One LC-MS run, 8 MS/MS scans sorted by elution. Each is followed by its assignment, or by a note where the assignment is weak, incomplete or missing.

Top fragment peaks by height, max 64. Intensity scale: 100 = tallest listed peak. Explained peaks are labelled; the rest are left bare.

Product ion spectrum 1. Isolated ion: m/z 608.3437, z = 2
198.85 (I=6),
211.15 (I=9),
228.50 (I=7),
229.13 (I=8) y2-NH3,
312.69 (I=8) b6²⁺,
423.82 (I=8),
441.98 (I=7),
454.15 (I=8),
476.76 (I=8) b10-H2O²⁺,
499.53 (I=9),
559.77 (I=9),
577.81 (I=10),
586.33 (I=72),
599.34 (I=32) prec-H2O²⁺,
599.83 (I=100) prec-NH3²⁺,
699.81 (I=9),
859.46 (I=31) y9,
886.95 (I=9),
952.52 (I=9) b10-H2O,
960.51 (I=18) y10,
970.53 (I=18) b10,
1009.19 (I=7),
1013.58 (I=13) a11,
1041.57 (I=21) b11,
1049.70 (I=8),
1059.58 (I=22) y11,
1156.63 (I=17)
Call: RVTPAVSSATAR - very high
Modifications: none
Intensity explained: 60%
Bonds covered: 6 of 11
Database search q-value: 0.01
Order taken from the database: P4-V6, S7-T10

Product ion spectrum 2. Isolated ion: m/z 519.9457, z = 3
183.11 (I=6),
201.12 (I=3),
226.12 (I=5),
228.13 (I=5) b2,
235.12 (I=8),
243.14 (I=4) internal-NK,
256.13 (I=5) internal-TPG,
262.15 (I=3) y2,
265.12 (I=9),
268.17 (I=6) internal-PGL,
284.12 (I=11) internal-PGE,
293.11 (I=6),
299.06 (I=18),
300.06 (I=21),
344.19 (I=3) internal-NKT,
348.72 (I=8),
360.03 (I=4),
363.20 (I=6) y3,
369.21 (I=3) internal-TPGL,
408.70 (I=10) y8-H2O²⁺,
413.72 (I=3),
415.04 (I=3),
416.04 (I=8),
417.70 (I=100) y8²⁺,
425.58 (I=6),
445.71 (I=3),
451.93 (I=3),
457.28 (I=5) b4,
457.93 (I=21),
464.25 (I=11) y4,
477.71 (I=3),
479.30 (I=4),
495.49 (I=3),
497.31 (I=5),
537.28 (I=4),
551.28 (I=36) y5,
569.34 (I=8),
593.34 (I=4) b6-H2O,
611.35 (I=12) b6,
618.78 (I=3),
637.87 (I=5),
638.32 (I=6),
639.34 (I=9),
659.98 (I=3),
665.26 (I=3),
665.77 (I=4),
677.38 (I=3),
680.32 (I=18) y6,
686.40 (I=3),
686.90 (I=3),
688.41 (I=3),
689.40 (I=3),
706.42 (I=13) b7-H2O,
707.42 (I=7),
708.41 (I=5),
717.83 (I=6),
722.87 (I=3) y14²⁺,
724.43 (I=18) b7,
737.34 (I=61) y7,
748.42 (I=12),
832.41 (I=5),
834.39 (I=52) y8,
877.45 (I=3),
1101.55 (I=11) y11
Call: INKTPGLPGESTTSR - very high
Modifications: none
Intensity explained: 62%
Bonds covered: 11 of 14
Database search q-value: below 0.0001
Order taken from the database: K3-T4, P5-G6, S14-R15

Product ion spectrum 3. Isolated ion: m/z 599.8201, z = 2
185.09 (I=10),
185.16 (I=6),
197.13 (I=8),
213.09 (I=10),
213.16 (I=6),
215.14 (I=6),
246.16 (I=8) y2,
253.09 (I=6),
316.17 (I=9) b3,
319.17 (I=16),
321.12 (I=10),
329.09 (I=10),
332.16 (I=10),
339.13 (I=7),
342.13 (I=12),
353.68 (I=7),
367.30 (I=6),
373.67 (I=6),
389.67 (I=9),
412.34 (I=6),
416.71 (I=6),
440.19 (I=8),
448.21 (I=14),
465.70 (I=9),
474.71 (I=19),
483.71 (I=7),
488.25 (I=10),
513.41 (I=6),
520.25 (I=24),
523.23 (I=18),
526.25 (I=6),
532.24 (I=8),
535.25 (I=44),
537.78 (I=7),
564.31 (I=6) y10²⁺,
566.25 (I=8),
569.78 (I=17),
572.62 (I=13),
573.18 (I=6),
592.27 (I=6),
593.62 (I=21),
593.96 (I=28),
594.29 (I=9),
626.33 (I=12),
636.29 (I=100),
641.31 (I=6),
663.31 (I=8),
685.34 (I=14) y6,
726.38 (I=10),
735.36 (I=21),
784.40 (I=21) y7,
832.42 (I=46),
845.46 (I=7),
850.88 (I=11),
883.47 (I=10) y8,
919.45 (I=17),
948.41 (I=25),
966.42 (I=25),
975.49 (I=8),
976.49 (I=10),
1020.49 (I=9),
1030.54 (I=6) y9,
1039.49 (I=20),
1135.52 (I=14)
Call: APFVVNNPNAR - high
Modifications: none
Intensity explained: 9%
Bonds covered: 6 of 10
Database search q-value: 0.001
Order taken from the database: N6-N9, A10-R11

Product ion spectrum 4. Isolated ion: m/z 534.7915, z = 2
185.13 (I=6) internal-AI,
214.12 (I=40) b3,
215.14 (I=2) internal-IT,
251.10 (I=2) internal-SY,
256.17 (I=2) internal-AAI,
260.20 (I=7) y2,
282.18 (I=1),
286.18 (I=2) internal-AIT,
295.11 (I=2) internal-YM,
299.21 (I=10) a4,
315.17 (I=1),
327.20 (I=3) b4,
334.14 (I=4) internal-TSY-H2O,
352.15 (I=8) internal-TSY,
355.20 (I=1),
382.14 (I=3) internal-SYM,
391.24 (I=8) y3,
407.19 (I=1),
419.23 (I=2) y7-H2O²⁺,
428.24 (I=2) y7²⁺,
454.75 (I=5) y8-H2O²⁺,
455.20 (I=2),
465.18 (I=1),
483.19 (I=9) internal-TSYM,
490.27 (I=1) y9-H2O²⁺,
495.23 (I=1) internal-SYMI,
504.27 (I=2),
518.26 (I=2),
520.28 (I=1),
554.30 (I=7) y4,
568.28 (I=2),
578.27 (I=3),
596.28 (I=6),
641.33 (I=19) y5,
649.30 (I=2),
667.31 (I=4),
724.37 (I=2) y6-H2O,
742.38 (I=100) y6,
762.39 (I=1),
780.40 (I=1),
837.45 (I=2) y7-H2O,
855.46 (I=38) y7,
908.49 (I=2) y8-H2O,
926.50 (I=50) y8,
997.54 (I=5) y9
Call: AAAITSYMIK - very high
Modifications: none
Intensity explained: 91%
Bonds covered: 8 of 9
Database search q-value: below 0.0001
Order taken from the database: I9-K10

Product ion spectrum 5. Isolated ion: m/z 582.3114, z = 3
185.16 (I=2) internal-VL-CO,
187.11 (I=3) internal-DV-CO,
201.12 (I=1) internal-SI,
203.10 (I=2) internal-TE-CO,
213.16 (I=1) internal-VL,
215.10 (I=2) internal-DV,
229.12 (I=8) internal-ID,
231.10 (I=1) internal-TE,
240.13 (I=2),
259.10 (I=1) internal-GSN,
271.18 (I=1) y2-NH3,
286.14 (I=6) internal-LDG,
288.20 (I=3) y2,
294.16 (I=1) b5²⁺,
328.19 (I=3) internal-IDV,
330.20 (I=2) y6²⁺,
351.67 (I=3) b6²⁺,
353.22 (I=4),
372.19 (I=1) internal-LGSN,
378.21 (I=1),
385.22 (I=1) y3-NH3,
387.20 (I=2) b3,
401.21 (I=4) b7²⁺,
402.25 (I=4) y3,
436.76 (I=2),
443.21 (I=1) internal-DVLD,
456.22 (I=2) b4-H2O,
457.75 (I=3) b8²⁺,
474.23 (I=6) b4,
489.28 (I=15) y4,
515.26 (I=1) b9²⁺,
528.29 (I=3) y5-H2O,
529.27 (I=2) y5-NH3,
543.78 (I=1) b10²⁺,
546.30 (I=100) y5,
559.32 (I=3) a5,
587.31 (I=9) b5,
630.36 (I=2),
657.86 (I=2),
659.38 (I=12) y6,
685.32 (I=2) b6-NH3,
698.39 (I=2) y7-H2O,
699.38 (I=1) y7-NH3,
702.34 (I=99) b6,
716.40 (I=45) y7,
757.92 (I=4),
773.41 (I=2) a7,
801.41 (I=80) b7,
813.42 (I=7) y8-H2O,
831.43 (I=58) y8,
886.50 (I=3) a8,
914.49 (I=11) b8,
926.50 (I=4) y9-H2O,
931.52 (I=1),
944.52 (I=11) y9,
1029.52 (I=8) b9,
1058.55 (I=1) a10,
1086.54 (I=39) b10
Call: RTESIDVLDGLGSNIR - very high
Modifications: none
Intensity explained: 97%
Bonds covered: 12 of 15
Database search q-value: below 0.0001
Order taken from the database: R1-E3, I15-R16

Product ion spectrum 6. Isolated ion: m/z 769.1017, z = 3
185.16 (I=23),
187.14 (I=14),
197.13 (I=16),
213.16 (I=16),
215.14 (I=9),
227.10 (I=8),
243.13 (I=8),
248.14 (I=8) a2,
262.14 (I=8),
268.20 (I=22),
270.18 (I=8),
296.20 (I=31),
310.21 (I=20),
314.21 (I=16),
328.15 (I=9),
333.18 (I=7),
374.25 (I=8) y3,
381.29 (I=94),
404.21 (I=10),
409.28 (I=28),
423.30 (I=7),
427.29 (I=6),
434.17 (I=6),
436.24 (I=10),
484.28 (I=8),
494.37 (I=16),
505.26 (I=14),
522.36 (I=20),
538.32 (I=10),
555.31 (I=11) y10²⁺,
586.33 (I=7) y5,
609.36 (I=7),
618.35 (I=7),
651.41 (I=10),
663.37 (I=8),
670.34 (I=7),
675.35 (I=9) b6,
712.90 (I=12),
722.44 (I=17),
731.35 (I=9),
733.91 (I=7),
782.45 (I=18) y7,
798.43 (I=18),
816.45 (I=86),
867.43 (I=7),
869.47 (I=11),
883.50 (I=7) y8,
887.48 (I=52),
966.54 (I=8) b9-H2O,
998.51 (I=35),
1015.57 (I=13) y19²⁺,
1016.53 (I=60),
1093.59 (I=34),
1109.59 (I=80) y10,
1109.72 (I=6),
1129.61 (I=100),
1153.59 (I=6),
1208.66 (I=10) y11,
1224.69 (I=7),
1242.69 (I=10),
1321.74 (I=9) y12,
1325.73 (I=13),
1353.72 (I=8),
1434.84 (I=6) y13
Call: QFITANPVLIVPETPVPDAKR - very high
Modifications: none
Intensity explained: 16%
Bonds covered: 10 of 20
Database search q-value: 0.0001
Order taken from the database: Q1-F2, I3-N6, P7-V8, P12-E13, P15-V16, P17-D18, A19-R21

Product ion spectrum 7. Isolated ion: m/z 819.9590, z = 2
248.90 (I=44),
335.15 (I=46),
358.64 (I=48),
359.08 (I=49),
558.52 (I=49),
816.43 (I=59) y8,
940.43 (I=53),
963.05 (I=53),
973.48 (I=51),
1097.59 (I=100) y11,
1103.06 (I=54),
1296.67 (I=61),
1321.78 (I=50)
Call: VLSLEPALPADAPFAK - low

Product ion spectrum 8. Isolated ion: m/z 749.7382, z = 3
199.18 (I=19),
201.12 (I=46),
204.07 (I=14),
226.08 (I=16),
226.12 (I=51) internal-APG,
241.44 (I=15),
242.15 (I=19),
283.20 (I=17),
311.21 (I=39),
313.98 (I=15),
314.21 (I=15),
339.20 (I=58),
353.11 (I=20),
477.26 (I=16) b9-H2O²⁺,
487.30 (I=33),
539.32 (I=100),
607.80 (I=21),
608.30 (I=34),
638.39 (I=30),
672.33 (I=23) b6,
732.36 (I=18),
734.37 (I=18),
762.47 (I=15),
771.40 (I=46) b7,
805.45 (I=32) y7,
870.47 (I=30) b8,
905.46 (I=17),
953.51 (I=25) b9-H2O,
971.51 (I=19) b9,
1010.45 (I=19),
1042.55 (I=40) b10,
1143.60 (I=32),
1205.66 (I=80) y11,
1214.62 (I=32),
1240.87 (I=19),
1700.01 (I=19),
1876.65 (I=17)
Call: RAEVDTVVTAPGVFPFESVVK - high
Modifications: none
Intensity explained: 33%
Bonds covered: 6 of 20
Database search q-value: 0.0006
Order taken from the database: R1-T6, P11-F14, P15-K21

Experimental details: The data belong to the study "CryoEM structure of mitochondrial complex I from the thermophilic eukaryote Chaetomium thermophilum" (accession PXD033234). The biological material was derived from Thermochaetoides thermophila. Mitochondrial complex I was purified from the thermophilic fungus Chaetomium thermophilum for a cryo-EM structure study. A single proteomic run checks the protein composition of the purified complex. Recorded for this sample: material: purified mitochondrial complex I. Cleavage enzyme: trypsin. Recorded with HCD fragmentation (instrument: Orbitrap Fusion Lumos).